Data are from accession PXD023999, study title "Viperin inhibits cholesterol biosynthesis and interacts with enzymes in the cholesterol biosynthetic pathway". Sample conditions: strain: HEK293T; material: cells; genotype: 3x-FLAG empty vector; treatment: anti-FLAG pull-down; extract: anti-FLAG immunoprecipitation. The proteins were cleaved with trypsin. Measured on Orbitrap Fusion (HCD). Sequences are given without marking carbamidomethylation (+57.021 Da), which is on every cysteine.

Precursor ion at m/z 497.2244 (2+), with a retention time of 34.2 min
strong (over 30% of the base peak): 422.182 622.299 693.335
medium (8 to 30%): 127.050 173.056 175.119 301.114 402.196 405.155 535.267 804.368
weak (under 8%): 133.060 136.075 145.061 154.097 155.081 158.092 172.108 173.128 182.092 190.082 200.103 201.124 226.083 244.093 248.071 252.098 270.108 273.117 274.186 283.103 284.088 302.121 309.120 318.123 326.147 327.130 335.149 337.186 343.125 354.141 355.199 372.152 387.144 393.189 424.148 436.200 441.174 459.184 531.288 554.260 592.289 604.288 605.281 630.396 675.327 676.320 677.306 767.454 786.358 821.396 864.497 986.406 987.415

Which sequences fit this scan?
GDQASISCR
Estimated confidence: 99%

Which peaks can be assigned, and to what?
175.119 y1; 335.149 y2; 422.182 y3; 535.267 y4; 622.299 y5; 693.335 y6; 821.396 y7; 173.056 b2; 301.114 b3; 372.152 b4; 459.184 b5; 158.092 y1-NH3; 318.123 y2-NH3; 405.155 y3-NH3; 604.288 y5-H2O; 675.327 y6-H2O; 804.368 y7-NH3; 402.196 y7-H2O 2+; 283.103 b3-H2O; 284.088 b3-NH3; 354.141 b4-H2O; 441.174 b5-H2O; 554.260 b6-H2O; 145.061 a2; 273.117 a3; 172.108 int. QA-CO; 173.128 int. SI-CO; 200.103 int. QA; 201.124 int. SI; 244.093 int. DQ; 248.071 int. SC

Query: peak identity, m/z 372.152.
m/z 372.152, ion b4, the first 4 residues (GDQA), charge 1+.

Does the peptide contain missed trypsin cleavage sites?
Zero missed sites.

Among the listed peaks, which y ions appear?
y1, y2, y3, y4, y5, y6 and y7.